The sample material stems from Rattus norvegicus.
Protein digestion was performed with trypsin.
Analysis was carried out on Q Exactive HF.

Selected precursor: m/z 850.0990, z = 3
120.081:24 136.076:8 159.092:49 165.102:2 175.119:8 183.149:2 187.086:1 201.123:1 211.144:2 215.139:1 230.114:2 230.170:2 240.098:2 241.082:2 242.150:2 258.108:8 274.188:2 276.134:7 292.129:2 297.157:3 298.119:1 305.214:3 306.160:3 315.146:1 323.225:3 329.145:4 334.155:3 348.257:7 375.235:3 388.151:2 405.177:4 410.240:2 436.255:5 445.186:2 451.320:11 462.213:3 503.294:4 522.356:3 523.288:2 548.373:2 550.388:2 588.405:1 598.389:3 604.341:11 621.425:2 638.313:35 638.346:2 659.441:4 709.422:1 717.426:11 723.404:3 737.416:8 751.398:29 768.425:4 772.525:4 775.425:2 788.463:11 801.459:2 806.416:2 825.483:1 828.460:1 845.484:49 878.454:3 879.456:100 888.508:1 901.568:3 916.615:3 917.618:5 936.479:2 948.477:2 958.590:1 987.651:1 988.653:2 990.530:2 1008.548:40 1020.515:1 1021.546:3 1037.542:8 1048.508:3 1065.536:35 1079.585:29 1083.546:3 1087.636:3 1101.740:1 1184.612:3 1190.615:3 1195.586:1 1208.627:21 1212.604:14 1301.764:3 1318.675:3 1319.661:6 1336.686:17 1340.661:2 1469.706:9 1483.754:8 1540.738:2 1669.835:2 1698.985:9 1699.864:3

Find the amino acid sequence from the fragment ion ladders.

A precursor at m/z 850.0990 with charge 3+ means a neutral mass of 2547.275 Da.

y ladder (C-terminus first), start = water + proton (19.018):
y1 175.119: +156.101 = R
y2 274.188: +99.069 = V
y3 375.235: +101.047 = T
y4 503.294: +128.059 = Q
y5 604.341: +101.047 = T
y6 717.426: +113.085 = L/I
y7 788.463: +71.037 = A
y8 845.484: +57.021 = G
y9 1008.548: +163.064 = Y
y10 1079.585: +71.037 = A
y11 1208.627: +129.042 = E
y12 1336.686: +128.059 = Q
y13 1483.754: +147.068 = F
y14 1669.835: +186.081 = W
What remains between the final y ion and the whole peptide (MH+)? 878.45 = unidentified residues

From a start of one proton (1.007), the b ions read from the N-terminal end:
b1 436.255: +435.248 = M with the terminal +304.21
b2 523.288: +87.033 = S
b3 638.313: +115.025 = D
b4 751.398: +113.085 = L/I
b5 879.456: +128.058 = Q
b6 1065.536: +186.080 = W
b7 1212.604: +147.068 = F
b8 1340.661: +128.057 = Q
b9 1469.706: +129.045 = E
b10 1540.738: +71.032 = A

Matched to (tmtpro)-MSDIQWFQEAYGALTQTVR, 2547.275 Da calc. Caveat: nothing in these steps tells L from I.

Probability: 99%
Identified fragments:
b5	879.456
y8	845.484
immonium W	159.092
y9	1008.548
b3	638.313
b6	1065.536
b4	751.398
y10	1079.585
immonium F	120.081
y11	1208.627
y12	1336.686
b7	1212.604
y5	604.341
y6	717.426
y7	788.463
b9	1469.706
internal QE	258.108
y13	1483.754
y1	175.119
immonium Y	136.076
a6	1037.542
internal FQ	276.134
y12-NH3	1319.661
b1	436.255
internal FQE	405.177
y4	503.294
internal QEA	329.145
y3	375.235
internal WF-CO	306.160
a4	723.404
y11-H2O	1190.615
internal QWF	462.213
y12-H2O	1318.675
b6-NH3	1048.508
cleaved tag	305.214
a7	1184.612
internal WF	334.155
b8	1340.661
internal TQ	230.114
y9-H2O	990.530
b2	523.288
y14	1669.835
y2	274.188
internal QE-H2O	240.098
internal AYG	292.129
b10	1540.738
internal IQ	242.150
y8-NH3	828.460
internal TV	201.123
b7-NH3	1195.586
internal LT	215.139
internal QW	315.146